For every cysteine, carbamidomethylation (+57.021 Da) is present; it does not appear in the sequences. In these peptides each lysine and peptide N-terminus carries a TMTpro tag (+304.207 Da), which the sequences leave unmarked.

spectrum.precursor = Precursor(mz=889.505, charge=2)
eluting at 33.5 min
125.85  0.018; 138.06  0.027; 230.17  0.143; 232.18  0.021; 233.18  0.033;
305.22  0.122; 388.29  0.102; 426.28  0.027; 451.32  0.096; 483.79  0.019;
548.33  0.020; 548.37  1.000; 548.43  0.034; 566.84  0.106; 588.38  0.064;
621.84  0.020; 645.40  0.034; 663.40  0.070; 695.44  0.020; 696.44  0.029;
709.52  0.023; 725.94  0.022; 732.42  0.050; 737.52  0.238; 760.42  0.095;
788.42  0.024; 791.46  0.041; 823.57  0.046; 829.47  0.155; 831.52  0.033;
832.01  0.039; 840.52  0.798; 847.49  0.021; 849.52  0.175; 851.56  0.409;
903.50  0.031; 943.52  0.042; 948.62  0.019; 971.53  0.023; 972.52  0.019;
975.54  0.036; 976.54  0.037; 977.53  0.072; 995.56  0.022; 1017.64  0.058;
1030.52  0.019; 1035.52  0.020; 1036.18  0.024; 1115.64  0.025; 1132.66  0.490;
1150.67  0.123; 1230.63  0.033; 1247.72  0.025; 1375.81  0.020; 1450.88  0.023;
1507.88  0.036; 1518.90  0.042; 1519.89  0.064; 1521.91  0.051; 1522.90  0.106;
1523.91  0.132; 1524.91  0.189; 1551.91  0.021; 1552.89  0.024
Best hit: KNPS(ph)DPK
Match confidence: 99%
PTMs: phosphorylation on S4; Chemical formula: C57[13C]21H132N13[15N]6O24P; Calculated mass: 1776.9957 Da; Bonds covered: 6 of 6; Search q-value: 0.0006; Protein: Delta(14)-sterol reductase LBR (LBR, Q14739); Order not fixed by the main ion series: none
Ions assigned:
| m/z | ion |
|---|---|
| 451.32 | y1 |
| 548.37 | y2 |
| 663.40 | y3 |
| 737.52 | b1 |
| 851.56 | b2 |
| 948.62 | b3 |
| 1230.63 | b5 |
| 645.40 | y3-H2O |
| 732.42 | y4-H3PO4 |
| 829.47 | y5-H3PO4 |
| 943.52 | y6-H3PO4 |
| 1017.64 | b4-H3PO4 |
| 1132.66 | b5-H3PO4 |
| 566.84 | b5-H3PO4^2 |
| 709.52 | a1 |
| 823.57 | a2 |
| 840.52 | precursor-H3PO4^2 |
| 305.22 | tag ion |

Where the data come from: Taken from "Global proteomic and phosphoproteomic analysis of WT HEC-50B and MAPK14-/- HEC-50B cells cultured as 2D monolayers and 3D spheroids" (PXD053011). The sample originates from Homo sapiens. Conditions of this sample: strain: HEC-50B; material: cells; time: 12 days culture; extract: phosphopeptides (Fe-NTA enrichment); mixed conditions: wild type and MAPK14 knockout, 2D monolayer and 3D spheroid; fraction: 3. Cleaved with trypsin. The spectra come from Orbitrap Exploris 480, and fragmentation was by HCD.